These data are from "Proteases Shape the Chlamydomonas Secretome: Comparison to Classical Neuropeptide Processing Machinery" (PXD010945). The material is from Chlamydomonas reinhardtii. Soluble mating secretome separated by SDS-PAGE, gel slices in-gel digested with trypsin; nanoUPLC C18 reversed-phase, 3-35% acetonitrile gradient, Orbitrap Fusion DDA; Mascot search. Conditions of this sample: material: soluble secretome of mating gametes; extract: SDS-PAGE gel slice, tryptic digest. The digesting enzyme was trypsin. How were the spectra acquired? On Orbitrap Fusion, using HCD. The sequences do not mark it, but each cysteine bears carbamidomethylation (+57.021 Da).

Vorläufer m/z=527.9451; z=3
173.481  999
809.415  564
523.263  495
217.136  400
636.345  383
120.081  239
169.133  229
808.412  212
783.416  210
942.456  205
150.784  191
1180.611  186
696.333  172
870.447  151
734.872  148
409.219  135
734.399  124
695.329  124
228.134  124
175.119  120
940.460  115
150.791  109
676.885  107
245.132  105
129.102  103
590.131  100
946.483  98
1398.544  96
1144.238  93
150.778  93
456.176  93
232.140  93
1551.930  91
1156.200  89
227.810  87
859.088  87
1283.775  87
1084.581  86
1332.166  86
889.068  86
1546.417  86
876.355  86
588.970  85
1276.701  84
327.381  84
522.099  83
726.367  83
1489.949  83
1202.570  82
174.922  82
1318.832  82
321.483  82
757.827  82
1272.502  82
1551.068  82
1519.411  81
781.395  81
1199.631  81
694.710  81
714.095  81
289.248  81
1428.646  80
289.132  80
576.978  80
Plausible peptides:
- LCKPNVSFLNFSR - confident
Mods: only the fixed ones
Monoisotopic mass: 1580.8133 Da
Precursor mass error: +0.1 ppm
Matched intensity: 24%
From protein: Phosphoglycerate dehydrogenase (CHLRE_07g344550v5, A0A2K3DKU5)
Organism: Chlamydomonas reinhardtii
Measured neutral mass: 1580.813 Da
Stretches of unproven order: C2-K3, P4-V6, F11-S12
Matched peaks:
ion	m/z
y1	175.119
y3	409.219
y4	523.263
y5	636.345
y6	783.416
y7	870.447
y10	1180.611
y12^2+	734.872
b8	946.483
b7-H2O	781.395
imm. F	120.081